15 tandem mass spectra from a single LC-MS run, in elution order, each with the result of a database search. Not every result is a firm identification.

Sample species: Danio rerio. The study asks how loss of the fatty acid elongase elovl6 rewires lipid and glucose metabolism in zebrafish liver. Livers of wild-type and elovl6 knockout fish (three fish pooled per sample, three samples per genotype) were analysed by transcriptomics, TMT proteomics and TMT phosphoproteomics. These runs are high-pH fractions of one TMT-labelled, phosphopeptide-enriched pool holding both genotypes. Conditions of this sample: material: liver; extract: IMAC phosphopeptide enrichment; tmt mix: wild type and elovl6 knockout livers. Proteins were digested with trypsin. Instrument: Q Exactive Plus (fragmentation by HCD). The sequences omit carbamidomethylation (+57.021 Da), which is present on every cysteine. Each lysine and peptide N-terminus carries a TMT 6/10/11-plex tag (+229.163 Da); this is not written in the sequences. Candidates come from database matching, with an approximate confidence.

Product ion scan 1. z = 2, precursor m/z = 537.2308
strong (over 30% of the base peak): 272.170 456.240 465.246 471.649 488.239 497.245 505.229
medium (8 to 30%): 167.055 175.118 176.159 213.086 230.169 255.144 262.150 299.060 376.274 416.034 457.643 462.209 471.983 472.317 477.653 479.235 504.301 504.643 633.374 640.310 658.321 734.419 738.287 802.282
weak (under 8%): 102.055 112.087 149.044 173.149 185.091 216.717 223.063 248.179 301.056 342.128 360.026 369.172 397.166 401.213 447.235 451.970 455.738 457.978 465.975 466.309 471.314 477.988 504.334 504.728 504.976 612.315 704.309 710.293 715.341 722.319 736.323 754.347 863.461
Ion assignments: -
Matches: unassigned

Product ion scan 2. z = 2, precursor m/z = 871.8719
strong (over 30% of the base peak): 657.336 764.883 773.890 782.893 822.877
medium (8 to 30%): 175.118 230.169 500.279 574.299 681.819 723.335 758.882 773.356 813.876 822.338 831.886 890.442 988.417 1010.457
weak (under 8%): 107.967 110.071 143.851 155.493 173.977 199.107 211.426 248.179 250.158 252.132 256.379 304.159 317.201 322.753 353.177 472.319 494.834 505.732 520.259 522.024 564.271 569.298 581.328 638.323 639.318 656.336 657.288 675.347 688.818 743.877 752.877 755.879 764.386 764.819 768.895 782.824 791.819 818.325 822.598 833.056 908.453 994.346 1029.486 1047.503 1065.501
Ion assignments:
110.071 → immonium H
175.118 → y1
230.169 → intact tag
304.159 → y2
317.201 → b1
500.279 → y4
569.298 → y5-98
574.299 → b3
656.336 → y6-98
657.336 → b4-98
822.877 → precursor-98^2+
890.442 → y8-98
988.417 → y8
Matches:
1. SQET[+79.9663]PHSS[+79.9663]PVER [high]
Explained intensity: 31%; Bonds covered: 6 of 11; Taxon: Danio rerio

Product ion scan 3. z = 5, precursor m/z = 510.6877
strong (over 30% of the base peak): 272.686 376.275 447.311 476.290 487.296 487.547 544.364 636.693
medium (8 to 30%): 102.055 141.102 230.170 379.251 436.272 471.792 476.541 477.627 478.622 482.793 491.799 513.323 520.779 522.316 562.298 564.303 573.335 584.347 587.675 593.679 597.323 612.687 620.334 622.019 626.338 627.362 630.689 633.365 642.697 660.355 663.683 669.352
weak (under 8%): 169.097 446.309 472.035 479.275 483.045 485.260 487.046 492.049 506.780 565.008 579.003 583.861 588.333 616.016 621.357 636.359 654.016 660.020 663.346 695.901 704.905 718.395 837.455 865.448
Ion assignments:
102.055 → immonium E
230.170 → intact tag
272.686 → y3^2+
376.275 → y1
379.251 → b3-98^2+
436.272 → b4-98^2+
447.311 → y2
471.792 → b5-98^2+
479.275 → internal PQRP
485.260 → b4^2+
520.779 → b5^2+
522.316 → b6-98^2+
544.364 → y3
562.298 → b6-18^2+
564.303 → b11^3+
597.323 → b12^3+
626.338 → b13^3+
669.352 → b14^3+
695.901 → y11-18^2+
704.905 → y11^2+
837.455 → b3-18
Matches:
1. KTS[+79.9663]NATPQRPAVSEPAK [moderate]
2. KT[+79.9663]SNATPQRPAVSEPAK [very low]
Taxon: Danio rerio

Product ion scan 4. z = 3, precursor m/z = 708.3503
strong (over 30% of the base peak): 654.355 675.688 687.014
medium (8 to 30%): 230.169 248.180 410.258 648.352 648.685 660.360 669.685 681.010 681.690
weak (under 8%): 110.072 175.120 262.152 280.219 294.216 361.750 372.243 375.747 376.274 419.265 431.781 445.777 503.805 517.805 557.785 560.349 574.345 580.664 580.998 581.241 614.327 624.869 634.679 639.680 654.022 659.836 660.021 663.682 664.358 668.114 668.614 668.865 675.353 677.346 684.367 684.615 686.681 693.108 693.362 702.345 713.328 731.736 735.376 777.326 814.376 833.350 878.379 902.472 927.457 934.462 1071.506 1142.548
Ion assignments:
110.072 → immonium H
175.120 → y1
230.169 → intact tag
262.152 → y2
294.216 → b1^2+
375.747 → b2^2+
410.258 → b3-98^2+
445.777 → b4-98^2+
517.805 → b6-98^2+
557.785 → b6-18^2+
574.345 → b7-98^2+
614.327 → b7-18^2+
624.869 → b8-98^2+
675.688 → precursor-98^3+
687.014 → precursor-64^3+
693.362 → b9-18^2+
702.345 → precursor-18^3+
713.328 → y7-64
777.326 → y7
814.376 → y8-64
878.379 → y8
927.457 → y9-64
1142.548 → y12-64
Matches:
1. KYS[+79.9663]AGSLTGM[+15.9949]SSHSR [high]
2. KYSAGS[+79.9663]LTGM[+15.9949]SSHSR [very low]
Explained intensity: 39%; Bonds covered: 6 of 14; Taxon: Danio rerio

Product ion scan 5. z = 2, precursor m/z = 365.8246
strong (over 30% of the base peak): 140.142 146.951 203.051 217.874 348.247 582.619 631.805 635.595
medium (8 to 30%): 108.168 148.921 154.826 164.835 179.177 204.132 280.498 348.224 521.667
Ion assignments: -
Matches: no reliable match

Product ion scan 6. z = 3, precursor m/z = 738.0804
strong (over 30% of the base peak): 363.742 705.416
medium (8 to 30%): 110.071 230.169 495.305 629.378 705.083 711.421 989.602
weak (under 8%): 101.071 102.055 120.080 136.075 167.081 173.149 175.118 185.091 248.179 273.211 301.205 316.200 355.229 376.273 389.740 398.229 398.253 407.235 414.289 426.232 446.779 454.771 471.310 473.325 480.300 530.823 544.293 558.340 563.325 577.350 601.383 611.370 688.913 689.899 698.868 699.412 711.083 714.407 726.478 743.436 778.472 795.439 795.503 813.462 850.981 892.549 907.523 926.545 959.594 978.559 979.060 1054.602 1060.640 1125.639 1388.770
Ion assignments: -
Matches: unassigned

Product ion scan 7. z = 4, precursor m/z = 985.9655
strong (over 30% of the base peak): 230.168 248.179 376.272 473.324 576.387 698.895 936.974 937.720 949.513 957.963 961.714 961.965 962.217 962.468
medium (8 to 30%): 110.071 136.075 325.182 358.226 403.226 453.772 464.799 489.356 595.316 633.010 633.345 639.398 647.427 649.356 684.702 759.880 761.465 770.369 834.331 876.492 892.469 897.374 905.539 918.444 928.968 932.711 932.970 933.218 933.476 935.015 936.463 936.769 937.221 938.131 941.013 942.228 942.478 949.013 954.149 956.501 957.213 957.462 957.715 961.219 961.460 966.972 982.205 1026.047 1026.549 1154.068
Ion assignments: -
Matches: not identified

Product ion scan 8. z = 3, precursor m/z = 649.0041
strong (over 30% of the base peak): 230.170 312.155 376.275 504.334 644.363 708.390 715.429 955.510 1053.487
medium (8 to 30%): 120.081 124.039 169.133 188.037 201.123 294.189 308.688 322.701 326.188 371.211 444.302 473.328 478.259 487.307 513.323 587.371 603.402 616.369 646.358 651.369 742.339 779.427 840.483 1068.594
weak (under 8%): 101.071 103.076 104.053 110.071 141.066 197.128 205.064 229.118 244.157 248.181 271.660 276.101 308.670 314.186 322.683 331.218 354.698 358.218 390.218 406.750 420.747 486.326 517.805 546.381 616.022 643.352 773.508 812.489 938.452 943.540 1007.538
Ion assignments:
101.071 → immonium Q
104.053 → immonium M
169.133 → internal PV-28
197.128 → internal PV
201.123 → internal DI-28
205.064 → internal GM[+15.9949]
229.118 → internal DI
230.170 → intact tag
244.157 → y2-17^2+
276.101 → internal M[+15.9949]Q
294.189 → y3-64^2+
312.155 → internal PVD
322.701 → y4-64^2+
326.188 → y3^2+
331.218 → b1
354.698 → y4^2+
358.218 → y5-64^2+
376.275 → y1
390.218 → y5^2+
444.302 → b2
486.326 → y2-18
487.307 → y2-17
504.334 → y2
513.323 → b3-98
587.371 → y3-64
644.363 → b4-98
651.369 → y3
708.390 → y4
715.429 → y5-64
742.339 → b4
779.427 → y5
840.483 → b6-98
938.452 → b6
943.540 → y7-64
955.510 → b7-98
1007.538 → y7
1053.487 → b7
1068.594 → b8-98
Matches:
1. TIS[+79.9663]MPVDIAGM[+15.9949]QK [very high]
Explained intensity: 79%; Bonds covered: 10 of 12; Taxon: Danio rerio

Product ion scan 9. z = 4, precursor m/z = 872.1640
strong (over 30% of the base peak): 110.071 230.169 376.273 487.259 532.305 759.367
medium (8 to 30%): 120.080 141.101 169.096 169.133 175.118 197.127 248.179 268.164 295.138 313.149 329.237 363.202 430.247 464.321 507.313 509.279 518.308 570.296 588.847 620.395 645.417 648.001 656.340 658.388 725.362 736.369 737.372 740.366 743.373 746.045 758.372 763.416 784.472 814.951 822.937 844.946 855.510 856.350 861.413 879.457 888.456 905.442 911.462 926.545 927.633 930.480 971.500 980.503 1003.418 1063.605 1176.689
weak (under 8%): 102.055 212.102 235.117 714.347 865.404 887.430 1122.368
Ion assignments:
110.071 → immonium H
120.080 → immonium F
175.118 → y1
212.102 → internal PGG
230.169 → intact tag
235.117 → internal PH
313.149 → internal PGGT
329.237 → b1
487.259 → y5
509.279 → b12^3+
532.305 → b8^2+
570.296 → y6-98
588.847 → b9^2+
758.372 → y8-98
763.416 → b12^2+
784.472 → b5
844.946 → b13^2+
855.510 → b6
856.350 → y8
879.457 → b14-18^2+
888.456 → b14^2+
905.442 → y9-98
926.545 → b7
930.480 → b15-17^2+
980.503 → b16-98^2+
1003.418 → y9
1063.605 → b8
1176.689 → b9
Matches:
1. VILNDAAHLPHDYSTT[+79.9663]PGGTLFSTT[+79.9663]PGGTR [low]
2. VILNDAAHLPHDYS[+79.9663]TTPGGTLFSTT[+79.9663]PGGTR [very low]
3. VILNDAAHLPHDYST[+79.9663]TPGGTLFSTT[+79.9663]PGGTR [very low]
Taxon: Danio rerio

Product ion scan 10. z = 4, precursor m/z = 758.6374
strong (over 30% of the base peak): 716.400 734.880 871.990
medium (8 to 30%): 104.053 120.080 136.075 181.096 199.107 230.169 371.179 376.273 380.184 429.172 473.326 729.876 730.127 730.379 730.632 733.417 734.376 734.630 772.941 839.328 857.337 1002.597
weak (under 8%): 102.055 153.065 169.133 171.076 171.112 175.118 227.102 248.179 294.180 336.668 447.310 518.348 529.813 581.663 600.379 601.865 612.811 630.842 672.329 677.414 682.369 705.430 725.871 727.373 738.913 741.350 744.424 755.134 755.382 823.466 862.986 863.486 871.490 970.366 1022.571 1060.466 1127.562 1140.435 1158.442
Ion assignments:
102.055 → immonium E
104.053 → immonium M
175.118 → y1
230.169 → intact tag
581.663 → y14^3+
672.329 → b4-98
716.400 → y11^2+
733.417 → y7
772.941 → y12^2+
823.466 → y13^2+
839.328 → b5-18
857.337 → b5
862.986 → y14-18^2+
863.486 → y14-17^2+
871.990 → y14^2+
970.366 → b6-18
1022.571 → y17^2+
1158.442 → b8-18
Matches:
1. NMS[+79.9663]QSMSTLPTLPEKDSAISLSR [high]
Explained intensity: 40%; Bonds covered: 8 of 22; Taxon: Danio rerio

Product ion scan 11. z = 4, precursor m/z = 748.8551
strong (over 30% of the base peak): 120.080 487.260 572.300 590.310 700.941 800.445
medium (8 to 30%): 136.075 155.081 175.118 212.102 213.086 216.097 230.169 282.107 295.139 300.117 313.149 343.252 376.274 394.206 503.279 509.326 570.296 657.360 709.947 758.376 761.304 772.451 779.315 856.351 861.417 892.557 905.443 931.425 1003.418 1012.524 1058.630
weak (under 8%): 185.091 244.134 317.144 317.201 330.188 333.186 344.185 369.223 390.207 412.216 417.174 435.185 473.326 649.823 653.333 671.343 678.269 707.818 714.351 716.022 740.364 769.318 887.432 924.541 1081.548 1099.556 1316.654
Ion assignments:
120.080 → immonium F
136.075 → immonium Y
155.081 → internal PG
175.118 → y1
185.091 → internal SP
212.102 → internal PGG
213.086 → internal PD
216.097 → internal SQ
230.169 → intact tag
244.134 → y5^2+
282.107 → internal PDS-18
300.117 → internal PDS
313.149 → internal TPGG
317.144 → internal SQT
317.201 → b1
333.186 → y3
390.207 → y4
412.216 → internal PGGTV
487.260 → y5
503.279 → b2
570.296 → y6-98
572.300 → b3-18
590.310 → b3
671.343 → y7-98
678.269 → internal PDSYSQ
707.818 → y14^2+
758.376 → y8-98
769.318 → y7
772.451 → a5
800.445 → b5
856.351 → y8
905.443 → y9-98
1003.418 → y9
1012.524 → b7
1081.548 → b8-18
1099.556 → b8
1316.654 → y14-98
Matches:
1. SWSPLPDSYSQTPGGTVFSTT[+79.9663]PGGTR [high]
Explained intensity: 70%; Bonds covered: 14 of 25; Taxon: Danio rerio

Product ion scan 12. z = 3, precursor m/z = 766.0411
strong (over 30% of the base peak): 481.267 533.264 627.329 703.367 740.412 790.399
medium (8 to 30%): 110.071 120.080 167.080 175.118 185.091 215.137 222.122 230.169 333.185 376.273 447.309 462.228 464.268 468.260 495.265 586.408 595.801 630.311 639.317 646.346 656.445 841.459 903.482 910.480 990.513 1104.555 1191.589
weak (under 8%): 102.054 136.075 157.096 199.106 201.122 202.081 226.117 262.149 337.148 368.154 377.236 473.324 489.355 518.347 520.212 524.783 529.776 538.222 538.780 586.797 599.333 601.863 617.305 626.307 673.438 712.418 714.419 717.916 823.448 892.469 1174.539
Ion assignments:
102.054 → immonium E
120.080 → immonium F
136.075 → immonium Y
157.096 → internal PS-28
167.080 → internal PS-18
175.118 → y1
185.091 → internal PS
201.122 → internal SL
202.081 → internal SN
215.137 → internal LT
230.169 → intact tag
262.149 → y2
333.185 → y3
377.236 → b1
462.228 → y4
464.268 → b2
533.264 → y5
599.333 → a3
627.329 → b3
646.346 → y6
703.367 → y7
712.418 → a4
740.412 → b4
790.399 → y8
823.448 → b5-18
841.459 → b5
903.482 → y9
910.480 → b6-98
990.513 → y10
1104.555 → y11
1174.539 → b8-18
1191.589 → y12
Matches:
1. FSYLTS[+79.9663]PSNSLSGIAEASR [high]
Explained intensity: 67%; Bonds covered: 17 of 18; Taxon: Danio rerio

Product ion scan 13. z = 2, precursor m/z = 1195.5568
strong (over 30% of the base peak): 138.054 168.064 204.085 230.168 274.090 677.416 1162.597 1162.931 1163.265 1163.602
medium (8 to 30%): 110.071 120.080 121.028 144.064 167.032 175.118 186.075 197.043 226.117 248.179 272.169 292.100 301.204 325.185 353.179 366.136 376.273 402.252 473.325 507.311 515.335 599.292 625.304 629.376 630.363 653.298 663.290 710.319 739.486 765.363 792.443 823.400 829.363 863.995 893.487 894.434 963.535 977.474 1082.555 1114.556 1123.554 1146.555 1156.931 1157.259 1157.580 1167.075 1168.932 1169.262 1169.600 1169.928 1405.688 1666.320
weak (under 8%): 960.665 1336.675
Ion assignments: -
Matches: unidentified

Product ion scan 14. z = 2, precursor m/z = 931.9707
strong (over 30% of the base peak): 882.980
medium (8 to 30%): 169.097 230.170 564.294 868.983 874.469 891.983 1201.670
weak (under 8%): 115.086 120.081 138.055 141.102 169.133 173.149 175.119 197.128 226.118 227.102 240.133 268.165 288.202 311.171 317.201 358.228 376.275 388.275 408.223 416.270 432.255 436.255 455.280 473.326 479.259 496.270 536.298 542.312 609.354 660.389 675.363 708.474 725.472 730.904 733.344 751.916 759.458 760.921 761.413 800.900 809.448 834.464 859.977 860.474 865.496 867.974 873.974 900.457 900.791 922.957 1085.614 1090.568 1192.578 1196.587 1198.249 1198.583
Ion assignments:
175.119 → y1
230.170 → intact tag
288.202 → y2
358.228 → b1
455.280 → b2
733.344 → b4
882.980 → precursor-98^2+
922.957 → precursor-18^2+
Matches:
1. QPT[+79.9663]PY[+79.9663]NKQLR [low]

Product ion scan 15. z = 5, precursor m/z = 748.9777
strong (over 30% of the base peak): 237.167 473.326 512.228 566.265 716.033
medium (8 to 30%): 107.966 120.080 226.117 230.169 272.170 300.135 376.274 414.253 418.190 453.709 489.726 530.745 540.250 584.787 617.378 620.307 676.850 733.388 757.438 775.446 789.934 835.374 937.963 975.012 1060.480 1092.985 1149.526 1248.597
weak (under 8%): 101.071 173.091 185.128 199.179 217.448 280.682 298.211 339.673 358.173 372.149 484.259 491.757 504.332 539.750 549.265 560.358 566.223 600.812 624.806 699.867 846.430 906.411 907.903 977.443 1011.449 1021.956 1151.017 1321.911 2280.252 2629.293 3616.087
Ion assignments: -
Matches: none found